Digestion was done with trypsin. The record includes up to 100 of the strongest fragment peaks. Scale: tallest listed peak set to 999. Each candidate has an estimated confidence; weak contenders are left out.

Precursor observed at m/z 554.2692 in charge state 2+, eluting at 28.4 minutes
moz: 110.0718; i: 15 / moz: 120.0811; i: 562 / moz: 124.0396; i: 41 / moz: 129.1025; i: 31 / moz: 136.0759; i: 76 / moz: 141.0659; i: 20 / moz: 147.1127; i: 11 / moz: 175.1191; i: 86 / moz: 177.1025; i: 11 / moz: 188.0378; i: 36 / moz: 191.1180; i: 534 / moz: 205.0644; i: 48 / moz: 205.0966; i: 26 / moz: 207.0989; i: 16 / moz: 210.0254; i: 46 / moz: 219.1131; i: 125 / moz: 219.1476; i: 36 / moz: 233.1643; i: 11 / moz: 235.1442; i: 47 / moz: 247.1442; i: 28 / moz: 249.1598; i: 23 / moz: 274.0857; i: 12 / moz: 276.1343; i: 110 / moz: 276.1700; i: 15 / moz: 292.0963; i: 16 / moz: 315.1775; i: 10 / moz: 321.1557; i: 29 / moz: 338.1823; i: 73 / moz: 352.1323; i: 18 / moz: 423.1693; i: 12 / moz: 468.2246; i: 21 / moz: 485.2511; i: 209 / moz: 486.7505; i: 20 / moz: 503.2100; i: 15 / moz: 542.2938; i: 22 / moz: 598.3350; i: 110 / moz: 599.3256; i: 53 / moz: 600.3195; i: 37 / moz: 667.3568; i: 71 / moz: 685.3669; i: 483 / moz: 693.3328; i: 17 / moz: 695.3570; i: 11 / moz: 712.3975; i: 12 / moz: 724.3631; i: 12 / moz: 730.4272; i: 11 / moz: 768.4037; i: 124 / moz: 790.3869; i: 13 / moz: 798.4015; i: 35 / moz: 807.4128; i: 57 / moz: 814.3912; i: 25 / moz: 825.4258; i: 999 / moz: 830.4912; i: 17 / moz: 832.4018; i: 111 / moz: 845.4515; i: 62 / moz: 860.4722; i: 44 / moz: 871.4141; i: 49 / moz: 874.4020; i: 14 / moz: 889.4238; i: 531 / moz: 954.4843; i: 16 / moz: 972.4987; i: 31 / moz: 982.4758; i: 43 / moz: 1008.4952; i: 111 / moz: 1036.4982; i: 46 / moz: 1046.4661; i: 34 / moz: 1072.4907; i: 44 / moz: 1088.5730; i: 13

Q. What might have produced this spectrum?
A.
1. AFGM(ox)SLFYR, firm, 99%

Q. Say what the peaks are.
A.
825.4258  y7-CH4SO
120.0811  F immonium
191.1180  a2
889.4238  y7
685.3669  y5
485.2511  y3
219.1131  b2
768.4037  y6-CH4SO
832.4018  y6
276.1343  b3
598.3350  y4
175.1191  y1
136.0759  Y immonium
338.1823  y2
667.3568  y5-H2O
871.4141  y7-H2O
205.0644  internal GM(ox)
1036.4982  y8
972.4987  y8-CH4SO
321.1557  y2-NH3
205.0966  internal FG
814.3912  y6-H2O
468.2246  y3-NH3
352.1323  internal FGM(ox)
292.0963  internal GM(ox)S
423.1693  b4
274.0857  internal GM(ox)S-H2O
177.1025  internal FG-CO

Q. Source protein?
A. Uncharacterized protein (ACA1_394280, L8H0E7), residues 171 to 179 (other genes whose proteins hold it: 2).

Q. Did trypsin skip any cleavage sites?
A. Missed cleavages: none.

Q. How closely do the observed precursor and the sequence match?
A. Expected m/z 554.2682; deviation +1.8 ppm.